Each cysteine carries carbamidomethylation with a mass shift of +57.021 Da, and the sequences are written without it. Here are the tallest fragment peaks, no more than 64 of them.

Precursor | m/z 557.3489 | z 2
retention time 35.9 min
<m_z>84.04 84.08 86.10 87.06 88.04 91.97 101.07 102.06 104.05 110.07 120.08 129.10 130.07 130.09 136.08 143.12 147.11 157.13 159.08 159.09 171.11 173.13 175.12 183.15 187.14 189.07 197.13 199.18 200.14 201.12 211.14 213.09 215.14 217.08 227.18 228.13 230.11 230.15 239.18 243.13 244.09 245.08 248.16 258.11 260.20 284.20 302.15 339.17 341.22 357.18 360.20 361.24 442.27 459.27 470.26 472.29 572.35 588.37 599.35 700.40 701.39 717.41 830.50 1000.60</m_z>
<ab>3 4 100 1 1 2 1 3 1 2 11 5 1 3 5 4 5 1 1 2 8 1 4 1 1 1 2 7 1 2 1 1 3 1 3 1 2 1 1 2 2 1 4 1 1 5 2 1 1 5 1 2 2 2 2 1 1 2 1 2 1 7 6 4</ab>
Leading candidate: IGIIENLLTK
How sure: confident, 99%
Modified residues: none
Theoretical neutral mass: 1112.6805 Da
Mass error: +2.5 ppm
Bonds covered: 8 of 9
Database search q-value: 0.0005
Order not fixed by the main ion series: N6-L7
Ions assigned:
E-H2O immonium 84.04
K-NH3 immonium 84.08
L/I immonium 86.10
N immonium 87.06
E immonium 102.06
y1-H2O 129.10
y1-NH3 130.09
a2 143.12
y1 147.11
b2 171.11
int(LT-CO) 187.14
int(LT-H2O) 197.13
int(II-CO) 199.18
int(NL-CO) 200.14
int(LT) 215.14
int(II) 227.18
int(NL) 228.13
y2-H2O 230.15
int(IE) 243.13
int(EN) 244.09
y2 248.16
b3 284.20
int(IEN-H2O) 339.17
int(NLL) 341.22
int(IEN) 357.18
y3 361.24
int(NLLT) 442.27
int(IIEN) 470.26
y5 588.37
y6 717.41
y7 830.50
y9 1000.60
Another precursor seems to contribute: TQIIETGVEELVNAR/3 at m/z 557.97, with y1 175.12, b2 230.11, y3 360.20, y4 459.27, y5 572.35, y6 701.39

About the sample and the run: Protein cleavage by trypsin. Instrument: Q Exactive (fragmentation by HCD).